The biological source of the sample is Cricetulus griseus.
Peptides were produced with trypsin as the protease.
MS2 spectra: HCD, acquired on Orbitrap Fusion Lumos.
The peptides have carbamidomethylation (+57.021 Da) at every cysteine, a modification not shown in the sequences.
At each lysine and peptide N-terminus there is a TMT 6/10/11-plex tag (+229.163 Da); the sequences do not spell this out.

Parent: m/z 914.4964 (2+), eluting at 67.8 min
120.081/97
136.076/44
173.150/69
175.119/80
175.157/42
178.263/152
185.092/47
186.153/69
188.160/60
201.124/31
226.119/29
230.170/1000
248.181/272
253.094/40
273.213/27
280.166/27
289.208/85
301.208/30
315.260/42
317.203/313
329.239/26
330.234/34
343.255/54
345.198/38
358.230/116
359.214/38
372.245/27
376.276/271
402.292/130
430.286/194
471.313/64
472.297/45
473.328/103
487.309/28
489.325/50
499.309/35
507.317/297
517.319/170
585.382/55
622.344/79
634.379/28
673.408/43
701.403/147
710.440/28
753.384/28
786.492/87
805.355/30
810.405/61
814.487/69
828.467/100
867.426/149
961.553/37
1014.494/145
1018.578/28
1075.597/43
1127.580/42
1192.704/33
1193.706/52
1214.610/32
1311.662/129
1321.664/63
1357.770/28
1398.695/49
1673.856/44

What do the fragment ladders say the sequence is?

Precursor m/z = 914.4964, charge = 2+, neutral mass = 1826.978 Da.

y series, C-terminal residue first, counted from water plus a proton (19.018):
y1 376.276: +357.258 = K(+229.16)
y2 507.317: +131.041 = M
y3 622.344: +115.027 = D
y4 753.384: +131.040 = M
y5 810.405: +57.021 = G
y6 867.426: +57.021 = G
y7 1014.494: +147.068 = F
y8 1127.580: +113.086 = L/I
y9 1214.610: +87.030 = S
y10 1311.662: +97.052 = P
y11 1398.695: +87.033 = S
MH+ minus the last y ion: 429.29 = possibly L/I + S, or T + V, after taking off the terminal +229.16 (order not shown)

Here is the b series, read from the N-terminus and starting from a proton (1.007):
b1 317.203: +316.196 = S with the terminal +229.16
b2 430.286: +113.083 = L/I
b3 517.319: +87.033 = S
b5 701.403: +184.084 = possibly P + S (order not shown)
b6 814.487: +113.084 = L/I
b7 961.553: +147.066 = F
b8 1018.578: +57.025 = G
b9 1075.597: +57.019 = G
b11 1321.664: +246.067 = possibly D + M (order not shown)
Taking water and the last b ion from MH+ leaves 488.31 = possibly K(+229.16) + M (order not shown)

Result: SISPSIFGGMDMK, 1826.968 Da (calculated). The ladders do not distinguish L from I.

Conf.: almost certain
What each peak is:
120.08,imm F
185.09,internal SP
201.12,internal IS
230.17,intact tag
289.21,a1
317.20,b1
376.28,y1
402.29,a2
430.29,b2
489.33,a3
499.31,b3-H2O
507.32,y2
517.32,b3
622.34,y3
673.41,a5
701.40,b5
753.38,y4
786.49,a6
810.41,y5
814.49,b6
867.43,y6
961.55,b7
1014.49,y7
1018.58,b8
1075.60,b9
1127.58,y8
1214.61,y9
1311.66,y10
1321.66,b11
1398.70,y11